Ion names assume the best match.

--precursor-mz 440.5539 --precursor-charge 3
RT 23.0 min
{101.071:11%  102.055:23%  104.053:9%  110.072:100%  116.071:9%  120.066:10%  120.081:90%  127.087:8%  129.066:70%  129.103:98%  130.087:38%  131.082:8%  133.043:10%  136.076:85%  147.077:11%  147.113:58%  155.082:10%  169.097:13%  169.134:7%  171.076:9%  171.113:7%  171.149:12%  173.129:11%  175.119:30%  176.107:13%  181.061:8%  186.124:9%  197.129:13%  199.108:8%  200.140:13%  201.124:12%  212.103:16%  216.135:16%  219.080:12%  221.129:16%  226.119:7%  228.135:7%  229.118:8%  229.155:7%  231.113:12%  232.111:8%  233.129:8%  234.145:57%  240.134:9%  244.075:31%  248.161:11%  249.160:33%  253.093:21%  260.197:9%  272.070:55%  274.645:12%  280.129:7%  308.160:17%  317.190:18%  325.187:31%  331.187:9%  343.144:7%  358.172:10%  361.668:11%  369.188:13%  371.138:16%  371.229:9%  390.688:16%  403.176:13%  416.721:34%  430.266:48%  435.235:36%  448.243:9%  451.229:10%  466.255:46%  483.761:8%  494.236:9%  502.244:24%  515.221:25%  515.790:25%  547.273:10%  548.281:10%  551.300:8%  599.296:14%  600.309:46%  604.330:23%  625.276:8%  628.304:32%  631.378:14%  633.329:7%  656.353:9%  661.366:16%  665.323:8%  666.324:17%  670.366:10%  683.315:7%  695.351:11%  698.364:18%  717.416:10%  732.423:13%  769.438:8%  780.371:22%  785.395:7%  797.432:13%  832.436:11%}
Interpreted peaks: 147.113: y1, 234.145: y2, 430.266: y4, 832.436: y7, 416.721: y7 2+, 466.255: y8 2+, 515.790: y9 2+, 129.103: y1-H2O, 130.087: y1-NH3, 216.135: y2-H2O, 272.070: b2-H2O, 371.138: b3-H2O, 102.055: a1, 369.188: internal-RDP, 403.176: internal-MRD, 502.244: internal-VMRD, 104.053: immonium M, 133.043: immonium C(cam)
Matches:
1. EC[+57.0215]VVMRDPVSK [0.99]
Mods: carbamidomethylation on C2
Calculated mass: 1318.6373 Da
Precursor error: +1.9 ppm
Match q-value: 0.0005

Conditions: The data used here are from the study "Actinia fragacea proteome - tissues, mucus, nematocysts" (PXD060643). This one is from Actinia fragacea. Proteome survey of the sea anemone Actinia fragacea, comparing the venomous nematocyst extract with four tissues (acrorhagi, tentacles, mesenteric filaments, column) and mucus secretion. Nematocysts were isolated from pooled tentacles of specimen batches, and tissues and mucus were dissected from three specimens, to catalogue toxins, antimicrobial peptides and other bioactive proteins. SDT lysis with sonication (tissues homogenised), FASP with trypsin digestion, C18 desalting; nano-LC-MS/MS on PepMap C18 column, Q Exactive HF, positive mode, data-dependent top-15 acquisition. The sample: extract: SDT buffer protein extract, trypsin digest. Proteins were digested with trypsin. The mass spectrometer used was Q Exactive HF, with HCD as the fragmentation method.